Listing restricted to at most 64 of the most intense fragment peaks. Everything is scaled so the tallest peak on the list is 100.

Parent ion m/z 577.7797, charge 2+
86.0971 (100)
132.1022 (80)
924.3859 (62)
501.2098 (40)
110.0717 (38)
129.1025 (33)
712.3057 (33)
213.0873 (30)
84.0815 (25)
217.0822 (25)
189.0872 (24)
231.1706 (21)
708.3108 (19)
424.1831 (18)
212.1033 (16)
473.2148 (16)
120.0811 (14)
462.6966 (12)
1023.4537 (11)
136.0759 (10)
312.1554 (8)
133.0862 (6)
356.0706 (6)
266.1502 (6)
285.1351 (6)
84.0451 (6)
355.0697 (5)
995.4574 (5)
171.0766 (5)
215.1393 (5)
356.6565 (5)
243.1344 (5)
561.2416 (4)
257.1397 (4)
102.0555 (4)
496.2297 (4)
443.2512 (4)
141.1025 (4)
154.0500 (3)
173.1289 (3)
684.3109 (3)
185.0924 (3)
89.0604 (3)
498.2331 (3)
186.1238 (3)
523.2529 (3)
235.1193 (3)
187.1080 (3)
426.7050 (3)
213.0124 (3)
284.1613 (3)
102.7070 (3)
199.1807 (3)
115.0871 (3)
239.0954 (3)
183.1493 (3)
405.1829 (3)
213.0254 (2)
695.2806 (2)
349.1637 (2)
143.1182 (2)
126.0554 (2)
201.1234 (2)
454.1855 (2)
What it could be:
* SEFHPNPDVL	near certain, 99%
Mods: none
Calculated monoisotopic mass: 1153.5404 Da
Precursor error: +3.9 ppm
Intensity explained: 77%
Bond coverage: 6 of 9
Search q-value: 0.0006
Protein: Mitofusin-1 (MFN1, Q8IWA4)
Position in protein: 429-438
Species: Homo sapiens
Order not fixed by the main ion series: S1-E2, F3-H4, P5-N6
Assigned peaks:
86.0971 L/I immonium
132.1022 y1
924.3859 b8
501.2098 b4
110.0717 H immonium
712.3057 b6
213.0873 internal PD
217.0822 b2
189.0872 a2
231.1706 y2
424.1831 internal PNPD
212.1033 internal PN
473.2148 a4
120.0811 F immonium
462.6966 b8 2+
1023.4537 b9
312.1554 internal PDV
285.1351 internal FH
84.0451 E-H2O immonium
995.4574 a9
356.6565 b6 2+
257.1397 internal FH-CO
102.0555 E immonium
496.2297 internal FHPN
443.2512 y4
684.3109 a6
185.0924 internal PD-CO
523.2529 internal PNPDV
235.1193 internal HP
405.1829 b7 2+
695.2806 b6-NH3
349.1637 internal HPN
454.1855 b8-NH3 2+

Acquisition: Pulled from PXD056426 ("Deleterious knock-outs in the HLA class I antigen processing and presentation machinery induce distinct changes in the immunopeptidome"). This sample is of Homo sapiens origin. The samples were not digested with a protease. Acquisition: HCD on Q Exactive HF.